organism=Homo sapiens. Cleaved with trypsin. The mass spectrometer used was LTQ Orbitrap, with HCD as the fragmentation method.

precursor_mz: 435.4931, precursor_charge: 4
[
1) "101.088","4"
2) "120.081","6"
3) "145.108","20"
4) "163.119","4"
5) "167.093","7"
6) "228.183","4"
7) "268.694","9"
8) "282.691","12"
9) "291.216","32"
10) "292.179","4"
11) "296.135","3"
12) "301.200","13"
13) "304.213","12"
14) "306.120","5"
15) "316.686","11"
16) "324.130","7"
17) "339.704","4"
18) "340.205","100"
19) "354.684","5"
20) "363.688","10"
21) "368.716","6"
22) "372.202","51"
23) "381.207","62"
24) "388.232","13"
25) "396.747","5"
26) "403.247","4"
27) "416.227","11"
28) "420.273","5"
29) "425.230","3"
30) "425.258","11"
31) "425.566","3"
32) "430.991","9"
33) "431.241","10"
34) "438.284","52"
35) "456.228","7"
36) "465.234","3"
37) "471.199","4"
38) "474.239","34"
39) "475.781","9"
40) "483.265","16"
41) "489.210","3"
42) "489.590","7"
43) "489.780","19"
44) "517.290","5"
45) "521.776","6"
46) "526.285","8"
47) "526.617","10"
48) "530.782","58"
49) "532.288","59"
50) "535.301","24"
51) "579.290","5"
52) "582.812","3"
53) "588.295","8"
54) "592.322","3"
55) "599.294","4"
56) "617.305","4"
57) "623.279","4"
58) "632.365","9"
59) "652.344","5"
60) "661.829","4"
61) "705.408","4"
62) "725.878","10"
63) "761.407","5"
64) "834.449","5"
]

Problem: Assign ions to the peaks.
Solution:
F immonium 120.08
tag ion 145.11
b2++ 282.69
y1+ 291.22
b1+ 292.18
internal-EH[Carbamidomethyl]-CO 296.14
internal-EH[Carbamidomethyl]-H2O 306.12
y3++ 316.69
internal-EH[Carbamidomethyl] 324.13
b3++ 340.21
y4-H2O++ 372.20
y4++ 381.21
b4-NH3++ 388.23
b4++ 396.75
y2-H2O+ 420.27
b5++ 425.26
p-H2O++++ 430.99
p-NH3++++ 431.24
y2+ 438.28
y6-H2O++ 465.23
internal-EH[Carbamidomethyl]F 471.20
y6++ 474.24
y9+++ 483.27
b6++ 489.78
y7-H2O++ 521.78
y7++ 530.78
y8-H2O++ 579.29
y8++ 588.30
y3+ 632.37
y4+ 761.41

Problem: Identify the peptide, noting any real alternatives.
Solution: {"[iTRAQ4plex]-FK[iTRAQ4plex]DLGEEH[Carbamidomethyl]FK[iTRAQ4plex]": "highly likely, 90%"}

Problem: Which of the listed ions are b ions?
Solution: b1, b2, b3, b4, b5 and b6.

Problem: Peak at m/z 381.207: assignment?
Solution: m/z 381.207 represents y4++, namely the last 4 residues (EHFK), charge 2+.